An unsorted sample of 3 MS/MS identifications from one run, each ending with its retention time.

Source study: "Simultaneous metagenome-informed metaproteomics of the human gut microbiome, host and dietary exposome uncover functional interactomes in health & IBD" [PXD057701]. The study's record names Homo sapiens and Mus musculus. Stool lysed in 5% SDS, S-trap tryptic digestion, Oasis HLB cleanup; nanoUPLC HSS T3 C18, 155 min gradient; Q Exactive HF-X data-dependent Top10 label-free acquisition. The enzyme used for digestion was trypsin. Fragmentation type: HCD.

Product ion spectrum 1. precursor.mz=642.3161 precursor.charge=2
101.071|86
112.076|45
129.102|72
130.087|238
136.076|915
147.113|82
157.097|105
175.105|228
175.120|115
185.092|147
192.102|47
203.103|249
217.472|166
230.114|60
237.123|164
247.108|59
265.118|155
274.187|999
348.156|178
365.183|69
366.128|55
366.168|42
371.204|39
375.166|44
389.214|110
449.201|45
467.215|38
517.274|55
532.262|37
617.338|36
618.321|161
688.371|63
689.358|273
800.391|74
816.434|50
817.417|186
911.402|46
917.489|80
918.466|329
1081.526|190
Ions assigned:
175.120,y1 +R
274.187,y2 +V
389.214,y3 +N[Deamidated]
517.274,y4 +Q
618.321,y5 +T
689.358,y6 +A
817.417,y7 +Q
918.466,y8 +T
1081.526,y9 +Y
203.103,b2 +TT
366.168,b3 +Y
467.215,b4 +T
371.204,y3-H2O
800.391,y7-NH3
532.262,y9-H2O^2
185.092,b2-H2O
348.156,b3-H2O
449.201,b4-H2O
230.114,internal TQ
237.123,internal TY-CO
247.108,internal TY-H2O
265.118,internal TY
101.071,imm. Q
136.076,imm. Y
Best hit: TTYTQATQN[Deamidated]VR (very strong)
RT: 24.0 min

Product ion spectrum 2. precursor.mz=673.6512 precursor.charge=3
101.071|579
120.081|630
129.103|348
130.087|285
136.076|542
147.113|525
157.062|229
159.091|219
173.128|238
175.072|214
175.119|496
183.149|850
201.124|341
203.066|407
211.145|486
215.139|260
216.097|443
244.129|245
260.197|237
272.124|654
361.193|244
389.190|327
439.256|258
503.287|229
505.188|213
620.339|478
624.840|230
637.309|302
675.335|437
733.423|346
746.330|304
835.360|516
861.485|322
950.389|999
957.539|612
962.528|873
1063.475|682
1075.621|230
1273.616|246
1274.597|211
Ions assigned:
147.113,y1 +K
260.197,y2 +I
503.287,y4 +NE
675.335,y6 +GD
835.360,y7 +C[Carbamidomethyl]
950.389,y8 +D
1063.475,y9 +L
1273.616,y11 +PL
637.309,y11^2
203.066,b2 +SD
505.188,b5 +SQS
746.330,b7 +LQ
129.103,y1-H2O
130.087,y1-NH3
175.072,a2
439.256,internal PLLD
101.071,imm. Q
Best hit: SDSQSLQPLLDC[Carbamidomethyl]GDNEIK (very strong)
RT: 61.9 min

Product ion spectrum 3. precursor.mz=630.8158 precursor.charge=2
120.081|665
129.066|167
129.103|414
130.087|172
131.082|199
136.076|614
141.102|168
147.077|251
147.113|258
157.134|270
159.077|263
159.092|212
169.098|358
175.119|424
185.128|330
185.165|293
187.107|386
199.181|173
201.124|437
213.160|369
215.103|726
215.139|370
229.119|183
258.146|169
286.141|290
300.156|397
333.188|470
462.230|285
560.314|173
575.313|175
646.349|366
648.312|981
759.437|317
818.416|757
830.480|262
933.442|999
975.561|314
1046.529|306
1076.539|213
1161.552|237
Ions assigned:
175.119,y1 +R
333.188,y3 +GT
462.230,y4 +E
648.312,y5 +W
818.416,y7 +GI
933.442,y8 +D
1046.529,y9 +I
1161.552,y10 +D
215.103,b2 +VD
187.107,a2
131.082,internal GT-CO
159.077,internal GT
201.124,internal DI-CO
229.119,internal DI
286.141,internal IDG
159.092,imm. W
Best hit: VDIDGIWEGTR (very strong)
RT: 66.2 min